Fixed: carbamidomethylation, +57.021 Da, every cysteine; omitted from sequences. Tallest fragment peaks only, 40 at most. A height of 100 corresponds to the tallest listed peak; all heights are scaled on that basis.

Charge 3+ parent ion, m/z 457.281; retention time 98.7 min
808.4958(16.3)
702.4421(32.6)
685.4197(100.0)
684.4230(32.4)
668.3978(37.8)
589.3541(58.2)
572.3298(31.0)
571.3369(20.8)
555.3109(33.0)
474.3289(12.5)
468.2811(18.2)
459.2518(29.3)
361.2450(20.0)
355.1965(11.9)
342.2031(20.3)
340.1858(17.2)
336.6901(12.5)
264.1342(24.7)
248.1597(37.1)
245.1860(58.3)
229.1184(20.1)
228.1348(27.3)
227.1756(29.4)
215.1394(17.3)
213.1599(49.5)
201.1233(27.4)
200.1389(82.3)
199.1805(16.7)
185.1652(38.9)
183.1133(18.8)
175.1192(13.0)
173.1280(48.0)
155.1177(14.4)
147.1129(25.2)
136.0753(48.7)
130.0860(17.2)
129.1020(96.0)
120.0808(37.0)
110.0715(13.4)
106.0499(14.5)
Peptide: SIKPEIIDLLTK [99%]
Calculated monoisotopic mass: 1368.8228 Da
Share of listed intensity explained: 61%
Cleavages seen: 8 of 11
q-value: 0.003
Cleavage: one end was not made by the enzyme
Interpreted peaks: 147.1129 [y1]; 248.1597 [y2]; 361.2450 [y3]; 474.3289 [y4]; 589.3541 [y5]; 702.4421 [y6]; 201.1233 [b2]; 555.3109 [b5]; 668.3978 [b6]; 129.1020 [y1-H2O]; 130.0860 [y1-NH3]; 572.3298 [y5-NH3]; 684.4230 [y6-H2O]; 685.4197 [y6-NH3]; 183.1133 [b2-H2O]; 173.1280 [a2]; 199.1805 [int II-CO]; 215.1394 [int LT]; 227.1756 [int II]; 229.1184 [int ID]; 340.1858 [int PEI]; 342.2031 [int IID]; 355.1965 [int KPE]; 468.2811 [int IKPE]

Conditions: The enzyme used for digestion was trypsin. Fragmentation | HCD.